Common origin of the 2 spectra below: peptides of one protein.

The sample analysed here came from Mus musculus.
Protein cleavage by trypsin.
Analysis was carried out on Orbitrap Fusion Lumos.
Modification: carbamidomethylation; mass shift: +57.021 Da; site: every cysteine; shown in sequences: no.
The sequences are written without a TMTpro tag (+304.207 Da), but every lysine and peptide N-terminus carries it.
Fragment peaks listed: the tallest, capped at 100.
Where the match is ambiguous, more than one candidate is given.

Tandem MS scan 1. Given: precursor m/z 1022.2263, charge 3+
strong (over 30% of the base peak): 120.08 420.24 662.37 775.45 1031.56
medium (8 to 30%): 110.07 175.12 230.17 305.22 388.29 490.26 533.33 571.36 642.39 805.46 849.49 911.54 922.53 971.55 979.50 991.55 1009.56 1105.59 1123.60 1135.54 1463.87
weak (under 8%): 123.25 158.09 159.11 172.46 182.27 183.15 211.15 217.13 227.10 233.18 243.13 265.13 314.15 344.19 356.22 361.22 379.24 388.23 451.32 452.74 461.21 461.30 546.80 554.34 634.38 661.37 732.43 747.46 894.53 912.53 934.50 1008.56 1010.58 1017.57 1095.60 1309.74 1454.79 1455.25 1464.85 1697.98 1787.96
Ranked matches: {"DLELFSNPFSFKPEYAPISVR": "almost certain"}
Labelled peaks:
120.08  immonium F
158.09  y1-NH3
175.12  y1
183.15  internal-PI-CO
211.15  internal-PI
227.10  internal-PE
243.13  internal-LE
305.22  whole tag
344.19  y3-NH3
356.22  internal-LEL
361.22  y3
420.24  b1
461.21  internal-PEYA
533.33  b2
554.34  y5-NH3
571.36  y5
634.38  a3
642.39  y6
662.37  b3
732.43  y10 2+
747.46  a4
775.45  b4
805.46  y7
849.49  y12 2+
894.53  a5
911.54  internal-PFSFK
922.53  b5
934.50  y8
971.55  y14 2+
991.55  b6-H2O
1008.56  b12-H2O 2+
1009.56  b6
1017.57  b12 2+
1031.56  y9
1095.60  a7
1105.59  b7-H2O
1123.60  b7
1463.87  y10
1697.98  y12

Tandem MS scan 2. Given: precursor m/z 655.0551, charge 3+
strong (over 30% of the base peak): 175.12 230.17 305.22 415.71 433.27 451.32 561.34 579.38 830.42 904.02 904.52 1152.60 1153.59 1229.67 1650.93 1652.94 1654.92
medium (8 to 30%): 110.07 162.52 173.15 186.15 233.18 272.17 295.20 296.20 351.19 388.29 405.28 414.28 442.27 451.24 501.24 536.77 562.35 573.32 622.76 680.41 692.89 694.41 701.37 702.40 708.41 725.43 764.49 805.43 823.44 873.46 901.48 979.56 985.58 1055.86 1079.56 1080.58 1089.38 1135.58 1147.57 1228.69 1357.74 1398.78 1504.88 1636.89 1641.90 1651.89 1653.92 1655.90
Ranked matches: {"QQFKEDQK": "almost certain"}
Labelled peaks:
305.22  whole tag
405.28  a1
433.27  b1
451.32  y1
561.34  b2
562.35  y2-NH3
579.38  y2
680.41  a3
692.89  b6 2+
694.41  y3
708.41  b3
805.43  y4-H2O
823.44  y4

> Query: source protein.
EPM2A-interacting protein 1 (Epm2aip1, Q8VEH5).

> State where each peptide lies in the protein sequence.
QQFKEDQK (447-454), DLELFSNPFSFKPEYAPISVR (485-505).

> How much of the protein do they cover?
In residues: 29 of 606, or 5%.